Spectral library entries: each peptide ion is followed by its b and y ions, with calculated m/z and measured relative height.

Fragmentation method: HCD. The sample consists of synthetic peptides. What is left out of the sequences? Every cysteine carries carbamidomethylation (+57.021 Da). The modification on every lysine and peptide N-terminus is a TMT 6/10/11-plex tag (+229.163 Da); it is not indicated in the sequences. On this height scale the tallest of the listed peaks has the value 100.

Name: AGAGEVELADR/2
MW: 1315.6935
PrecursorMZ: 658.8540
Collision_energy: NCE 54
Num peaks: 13
175.119 100 y1
290.146 7 y2
301.207 24 b1
358.229 20 b2
361.183 6 y3
429.266 18 b3
474.267 9 y4
486.287 24 b4
603.310 1 y5
615.330 52 b5
702.378 2 y6
714.398 8 b6
843.441 5 b7

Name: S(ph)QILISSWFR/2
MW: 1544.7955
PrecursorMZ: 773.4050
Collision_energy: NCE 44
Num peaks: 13
175.119 100 y1
322.187 18 y2
397.169 20 b1
525.227 4 b2
595.299 14 y4
638.311 26 b3
682.331 27 y5
751.395 19 b4
795.415 21 y6
864.479 5 b5
908.499 26 y7
1021.583 13 y8
1149.641 12 y9

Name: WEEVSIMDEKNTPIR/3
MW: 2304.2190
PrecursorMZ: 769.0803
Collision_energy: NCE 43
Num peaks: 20
175.119 100 y1
288.203 4 y2
385.256 48 y3
416.250 53 b1
479.306 8 y6++
486.303 20 y4
543.827 26 y7++
545.292 65 b2
600.346 13 y5
601.341 12 y8++
674.335 83 b3
773.403 38 b4
860.435 40 b5
957.604 6 y6
973.519 7 b6
1086.647 10 y7
1201.674 4 y8
1219.587 8 b8
1332.714 5 y9
1532.830 4 y11

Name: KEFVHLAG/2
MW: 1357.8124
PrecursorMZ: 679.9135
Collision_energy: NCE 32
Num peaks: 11
322.182 1 y6++
397.219 6 y4
481.807 28 b4++
550.337 100 b5++
587.428 3 b1
606.879 28 b6++
642.397 12 b7++
716.471 3 b2
863.539 6 b3
962.608 9 b4
1099.666 1 b5

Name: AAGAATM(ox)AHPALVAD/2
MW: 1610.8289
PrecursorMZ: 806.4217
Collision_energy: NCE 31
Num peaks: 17
205.082 6 y2
301.207 15 b1
372.244 11 b2
397.214 2 y8++
429.266 5 b3
488.271 2 y5
514.263 100 b9++
562.790 22 b10++
571.340 12 b5
585.324 79 y6
672.388 33 b6
704.384 35 b13++
722.383 6 y7
793.420 2 y8
819.423 11 b7
890.460 26 b8
1027.519 29 b9

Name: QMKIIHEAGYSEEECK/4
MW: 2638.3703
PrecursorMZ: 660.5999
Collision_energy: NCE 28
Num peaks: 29
268.657 21 y2++
333.178 7 y3++
376.276 53 y1
397.699 4 y4++
403.923 8 b6+++
446.937 18 b7+++
470.616 21 b8+++
489.623 54 b9+++
505.737 7 y6++
536.306 73 y2
536.851 16 b5++
543.978 28 b10+++
572.988 38 b11+++
605.381 27 b6++
616.003 61 b12+++
659.017 100 b13+++
665.349 63 y3
669.902 21 b7++
702.031 65 b14+++
705.421 14 b8++
733.931 31 b9++
755.375 6 b15+++
794.392 30 y4
815.463 29 b10++
858.979 9 b11++
923.500 20 b12++
988.022 13 b13++
1010.466 11 y6
1052.543 7 b14++

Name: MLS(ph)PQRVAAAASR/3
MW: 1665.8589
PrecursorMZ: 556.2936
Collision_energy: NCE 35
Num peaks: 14
175.119 30 y1
262.151 1 y2
361.211 8 b1
401.238 7 y8++
404.225 4 y4
474.295 5 b2
475.262 9 y5
511.756 4 b6++
513.794 100 y10++
546.299 18 y6
632.328 1 b9++
645.368 15 y7
667.846 3 b10++
703.365 2 b11++

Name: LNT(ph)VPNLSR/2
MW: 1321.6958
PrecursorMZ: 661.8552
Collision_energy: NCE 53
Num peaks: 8
175.119 100 y1
262.151 24 y2
343.254 77 b1
375.235 11 y3
457.297 67 b2
489.278 5 y4
586.331 27 y5
685.399 9 y6

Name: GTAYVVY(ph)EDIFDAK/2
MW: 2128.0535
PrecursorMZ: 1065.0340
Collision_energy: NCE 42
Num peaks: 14
287.192 20 b1
376.276 58 y1
388.239 43 b2
447.313 92 y2
459.276 82 b3
562.340 18 y3
622.340 100 b4
709.408 20 y4
721.408 55 b5
820.477 24 b6
822.492 14 y5
937.519 5 y6
1192.549 5 b8
1307.576 11 b9

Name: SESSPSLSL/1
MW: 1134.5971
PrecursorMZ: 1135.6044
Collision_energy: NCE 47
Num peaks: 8
132.102 4 y1
219.134 11 y2
317.202 81 b1
446.245 100 b2
533.277 46 b3
620.309 19 b4
717.362 2 b5
804.394 3 b6

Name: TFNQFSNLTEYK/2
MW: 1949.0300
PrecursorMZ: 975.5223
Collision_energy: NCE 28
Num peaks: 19
331.218 55 b1
376.276 83 y1
478.286 40 b2
539.339 100 y2
592.329 42 b3
668.382 40 y3
720.388 58 b4
769.429 55 y4
867.456 53 b5
882.513 25 y5
954.488 28 b6
996.556 25 y6
1068.531 26 b7
1083.588 57 y7
1181.615 34 b8
1230.657 40 y8
1358.715 17 y9
1411.706 45 b10
1574.769 19 b11

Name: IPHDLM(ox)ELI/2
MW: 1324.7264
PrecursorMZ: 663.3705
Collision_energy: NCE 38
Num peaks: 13
132.102 3 y1
245.186 10 y2
343.254 27 b1
346.700 100 b4++
403.242 55 b5++
440.307 3 b2
476.760 75 b6++
541.281 49 b7++
577.366 11 b3
597.823 4 b8++
692.393 21 b4
805.477 8 b5
952.512 1 b6

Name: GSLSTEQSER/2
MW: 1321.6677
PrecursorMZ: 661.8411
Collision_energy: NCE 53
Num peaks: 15
175.119 100 y1
287.192 32 b1
304.162 11 y2
374.224 88 b2
375.175 2 y6++
391.194 9 y3
487.308 51 b3
519.252 17 y4
574.340 50 b4
648.295 4 y5
675.387 17 b5
749.342 3 y6
804.430 9 b6
836.374 3 y7
932.489 2 b7

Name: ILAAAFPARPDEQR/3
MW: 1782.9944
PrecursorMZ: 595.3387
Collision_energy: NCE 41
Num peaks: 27
175.119 62 y1
303.178 81 y2
322.654 2 y5++
343.254 48 b1
400.704 2 y6++
432.220 57 y3
456.338 38 b2
484.749 10 y8++
527.375 64 b3
547.247 5 y4
558.283 4 y9++
570.858 6 b9++
593.802 4 y10++
598.413 100 b4
629.320 5 y11++
644.300 46 y5
664.839 10 y12++
669.450 81 b5
676.898 30 b11++
721.381 21 y13++
741.419 9 b12++
805.449 4 b13++
816.518 17 b6
968.491 4 y8
984.608 1 b8
1186.596 1 y10
1328.671 2 y12